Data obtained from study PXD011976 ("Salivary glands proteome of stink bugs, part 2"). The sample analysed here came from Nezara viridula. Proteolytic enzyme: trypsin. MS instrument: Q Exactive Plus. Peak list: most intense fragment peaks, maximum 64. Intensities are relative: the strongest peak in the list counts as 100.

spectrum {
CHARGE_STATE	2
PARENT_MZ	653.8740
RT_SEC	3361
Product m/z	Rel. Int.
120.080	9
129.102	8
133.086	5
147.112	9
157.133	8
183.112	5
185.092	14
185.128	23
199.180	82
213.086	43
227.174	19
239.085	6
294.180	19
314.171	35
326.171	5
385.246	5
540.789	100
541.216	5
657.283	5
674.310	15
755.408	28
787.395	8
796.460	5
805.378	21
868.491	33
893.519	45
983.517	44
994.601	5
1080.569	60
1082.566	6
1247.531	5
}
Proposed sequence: IIPDLSNFIFK [0.99]
Elemental formula: C64H99N13O16
Mass error: +0.1 ppm
Bonds covered: 6 of 10
Species: Nezara viridula
Order not fixed by the main ion series: S6-I9
Ions assigned:
ion	m/z
y(1)	147.112
y(2)	294.180
y(6)	755.408
y(7)	868.491
y(8)	983.517
y(9)	1080.569
y(9)(2+)	540.789
b(2)	227.174
y(1)-H2O	129.102
a(2)	199.180
internal-PD-CO	185.092
internal-PD	213.086
internal-IPD	326.171
internal-PDLSNF	674.310
immonium F	120.080